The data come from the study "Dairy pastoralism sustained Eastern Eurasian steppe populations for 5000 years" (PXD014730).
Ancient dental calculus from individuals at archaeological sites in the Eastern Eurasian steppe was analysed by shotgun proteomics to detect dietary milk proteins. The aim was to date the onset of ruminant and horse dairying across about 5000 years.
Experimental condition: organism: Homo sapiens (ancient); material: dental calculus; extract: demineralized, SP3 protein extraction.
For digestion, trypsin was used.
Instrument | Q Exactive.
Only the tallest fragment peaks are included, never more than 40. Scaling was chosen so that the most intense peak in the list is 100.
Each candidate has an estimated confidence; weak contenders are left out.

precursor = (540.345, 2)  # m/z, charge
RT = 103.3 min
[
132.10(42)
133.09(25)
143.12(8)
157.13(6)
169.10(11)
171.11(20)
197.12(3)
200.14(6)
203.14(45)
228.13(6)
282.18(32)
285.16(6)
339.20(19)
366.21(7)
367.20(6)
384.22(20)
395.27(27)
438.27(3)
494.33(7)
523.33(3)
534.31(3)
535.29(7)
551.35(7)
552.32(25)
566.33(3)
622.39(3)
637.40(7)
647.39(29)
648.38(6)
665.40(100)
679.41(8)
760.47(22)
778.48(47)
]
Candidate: QVGVPALLVAL (99%)
Molecular formula: C51H90N12O13 | Theoretical neutral mass: 1078.6750 Da | Backbone bonds with an ion: 8 of 10 | Neutral mass: 1078.675 Da | Specificity: one end was not made by the enzyme
Annotation: 132.10 -> y_1 | 143.12 -> int VA-CO | 169.10 -> int PA | 171.11 -> int VA | 200.14 -> a_2 | 203.14 -> y_2 | 228.13 -> b_2 | 282.18 -> int PAL | 285.16 -> b_3 | 366.21 -> b_4-H2O | 367.20 -> b_4-NH3 | 384.22 -> b_4 | 395.27 -> int PALL | 494.33 -> int PALLV | 534.31 -> b_6-H2O | 535.29 -> b_6-NH3 | 552.32 -> b_6 | 637.40 -> a_7 | 647.39 -> b_7-H2O | 648.38 -> b_7-NH3 | 665.40 -> b_7 | 760.47 -> b_8-H2O | 778.48 -> b_8